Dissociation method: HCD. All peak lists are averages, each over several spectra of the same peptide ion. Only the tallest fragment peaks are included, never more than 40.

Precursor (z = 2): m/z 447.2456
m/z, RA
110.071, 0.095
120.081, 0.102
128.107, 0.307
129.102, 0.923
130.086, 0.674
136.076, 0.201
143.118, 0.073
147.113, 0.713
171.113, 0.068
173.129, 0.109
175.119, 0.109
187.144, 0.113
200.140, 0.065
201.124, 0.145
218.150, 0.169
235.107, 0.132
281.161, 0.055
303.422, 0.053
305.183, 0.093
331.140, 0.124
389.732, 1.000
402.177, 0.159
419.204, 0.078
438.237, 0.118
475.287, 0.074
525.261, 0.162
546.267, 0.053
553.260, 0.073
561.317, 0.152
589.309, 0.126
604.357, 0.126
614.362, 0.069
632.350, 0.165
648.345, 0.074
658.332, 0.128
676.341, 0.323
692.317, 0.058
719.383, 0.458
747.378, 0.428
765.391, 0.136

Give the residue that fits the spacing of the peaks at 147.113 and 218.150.
The separation is 71.037, consistent with alanine (A) at residue mass 71.037.

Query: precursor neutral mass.
892.477 Da, found by subtracting 1.00728 from the m/z and multiplying the difference by 2.

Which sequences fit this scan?
DFRGLSAK, confident, 99%

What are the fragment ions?
ion	m/z
y7++	389.732
y1-H2O	129.102
y1	147.113
y1-NH3	130.086
a7	719.383
b7	747.378
b6	676.341
y2	218.150
b3-NH3	402.177
a5	561.317
y2-NH3	201.124
a2	235.107
b6-H2O	658.332
b5	589.309
precursor-H2O++	438.237
imm F	120.081
y3	305.183
b3	419.204
y5	475.287
a6	648.345
int. GL-CO	143.118
y6-NH3	614.362
int. GL	171.113
y2-H2O	200.140